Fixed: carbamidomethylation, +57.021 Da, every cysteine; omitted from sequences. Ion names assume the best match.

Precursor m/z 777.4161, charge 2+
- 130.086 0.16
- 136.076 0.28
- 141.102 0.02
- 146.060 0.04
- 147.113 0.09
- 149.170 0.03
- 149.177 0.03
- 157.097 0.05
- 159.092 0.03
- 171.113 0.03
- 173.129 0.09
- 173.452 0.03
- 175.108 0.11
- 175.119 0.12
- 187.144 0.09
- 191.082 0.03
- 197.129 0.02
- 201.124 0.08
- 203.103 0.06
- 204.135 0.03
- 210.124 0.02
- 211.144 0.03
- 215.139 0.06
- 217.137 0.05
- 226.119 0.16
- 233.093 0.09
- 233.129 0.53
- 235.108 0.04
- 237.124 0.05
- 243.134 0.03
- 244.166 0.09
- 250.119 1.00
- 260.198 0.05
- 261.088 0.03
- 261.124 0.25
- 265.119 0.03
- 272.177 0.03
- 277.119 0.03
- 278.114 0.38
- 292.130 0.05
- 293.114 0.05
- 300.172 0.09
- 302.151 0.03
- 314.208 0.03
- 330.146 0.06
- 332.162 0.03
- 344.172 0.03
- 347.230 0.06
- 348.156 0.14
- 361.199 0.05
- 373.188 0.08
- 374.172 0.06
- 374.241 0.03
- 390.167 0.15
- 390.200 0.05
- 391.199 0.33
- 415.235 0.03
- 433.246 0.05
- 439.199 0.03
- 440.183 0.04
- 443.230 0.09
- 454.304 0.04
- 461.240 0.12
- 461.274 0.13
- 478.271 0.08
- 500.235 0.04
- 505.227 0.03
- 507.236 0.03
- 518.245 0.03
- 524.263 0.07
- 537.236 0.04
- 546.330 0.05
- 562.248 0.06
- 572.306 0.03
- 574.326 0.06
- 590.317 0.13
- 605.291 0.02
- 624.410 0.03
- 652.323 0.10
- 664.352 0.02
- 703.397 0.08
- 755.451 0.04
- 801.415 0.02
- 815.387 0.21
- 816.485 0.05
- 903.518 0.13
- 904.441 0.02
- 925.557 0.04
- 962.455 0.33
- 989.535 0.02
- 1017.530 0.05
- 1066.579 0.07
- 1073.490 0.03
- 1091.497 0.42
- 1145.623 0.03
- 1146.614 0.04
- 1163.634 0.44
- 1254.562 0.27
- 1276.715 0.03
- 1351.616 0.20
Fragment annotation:
| m/z | ion |
|---|---|
| 147.113 | y1+ +K |
| 260.198 | y2+ +L |
| 374.241 | y3+ +N |
| 461.274 | y4+ +S |
| 590.317 | y5+ +E |
| 703.397 | y6+ +I |
| 816.485 | y7+ +L |
| 903.518 | y8+ +S |
| 1066.579 | y9+ +Y |
| 1163.634 | y10+ +P |
| 1276.715 | y11+ +I |
| 278.114 | b2+ +NY |
| 391.199 | b3+ +I |
| 130.086 | y1-NH3+ |
| 572.306 | y5-H2O+ |
| 1145.623 | y10-H2O+ |
| 1146.614 | y10-NH3+ |
| 261.088 | b2-NH3+ |
| 373.188 | b3-H2O+ |
| 374.172 | b3-NH3+ |
| 250.119 | a2+ |
| 314.208 | internal SLI |
| 330.146 | internal PYS-H2O |
| 348.156 | internal PYS |
| 461.240 | internal IPYS |
| 574.326 | internal PYSLI |
| 136.076 | Y immonium |
Peptide: NYIPYSLIESNLK (confidence 99%)
PTMs: none; Molecular formula: C72H112N16O22; Monoisotopic mass: 1552.8137 Da; Precursor mass error: +2.5 ppm; Matched intensity: 42%; Cleavages seen: 11 of 12; Protein match: Autotransporter beta-domain protein (HMPREF0397_0488, D5RBA3); Location: 998-1010; Protein's organism: Fusobacterium nucleatum; Neutral mass: 1552.818 Da; Residues whose order the peaks leave open: N1-Y2
Likely co-fragmented peptide: TTPYEFYQYWR, 2+, precursor 777.36. Ions: y1+ 175.119, b2+ 203.103, y2+ 361.199, y3+ 524.263, y4+ 652.323, y5+ 815.387, y6+ 962.455, y7+ 1091.497, y8+ 1254.562, y9+ 1351.616

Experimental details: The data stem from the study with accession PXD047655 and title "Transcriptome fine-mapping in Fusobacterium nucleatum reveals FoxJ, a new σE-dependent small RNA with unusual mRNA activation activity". The specimen is from Fusobacterium nucleatum subsp. nucleatum ATCC 23726. Conditions of this sample: strain: ATCC 23726; material: cells; genome: NZ_CP028109.1. Digestion: trypsin. Fragmentation: HCD; instrument: Orbitrap Fusion.